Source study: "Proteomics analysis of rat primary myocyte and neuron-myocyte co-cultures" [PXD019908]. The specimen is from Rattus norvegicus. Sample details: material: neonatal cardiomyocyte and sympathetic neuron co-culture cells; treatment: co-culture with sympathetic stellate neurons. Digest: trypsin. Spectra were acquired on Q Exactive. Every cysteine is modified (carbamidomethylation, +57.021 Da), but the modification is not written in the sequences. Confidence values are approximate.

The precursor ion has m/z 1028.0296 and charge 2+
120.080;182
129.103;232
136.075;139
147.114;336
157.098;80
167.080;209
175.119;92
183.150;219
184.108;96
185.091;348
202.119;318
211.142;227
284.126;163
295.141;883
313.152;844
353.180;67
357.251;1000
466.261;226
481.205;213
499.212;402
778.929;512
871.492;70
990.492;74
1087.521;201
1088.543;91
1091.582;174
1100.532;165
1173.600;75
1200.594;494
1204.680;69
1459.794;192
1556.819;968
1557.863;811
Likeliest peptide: ADPSQPPSALGYTWNIPIK
Assignment confidence: 90%
Lower-ranked matches: none
Modified residues: none | Calculated mass: 2054.0473 Da | Mass error: -1.3 ppm | Cleavages seen: 8 of 18 | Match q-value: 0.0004 | Protein match: Glutamyl aminopeptidase (Enpep, P50123) | Species: Rattus norvegicus | Observed mass: 2054.045 Da
Fragment annotation:
120.080;182 none
129.103;232 y1-H2O
136.075;139 imm Y
147.114;336 y1
157.098;80 internal PS-CO
167.080;209 internal PS-H2O
175.119;92 none
183.150;219 internal IP-CO
184.108;96 none
185.091;348 internal PS
202.119;318 none
211.142;227 internal IP
284.126;163 b3
295.141;883 internal PSQ-H2O
313.152;844 internal PSQ
353.180;67 internal PPSA
357.251;1000 y3
466.261;226 none
481.205;213 b5-H2O
499.212;402 b5
778.929;512 y14^2
871.492;70 y7
990.492;74 none
1087.521;201 none
1088.543;91 none
1091.582;174 y9
1100.532;165 none
1173.600;75 none
1200.594;494 none
1204.680;69 y10
1459.794;192 y13
1556.819;968 y14
1557.863;811 none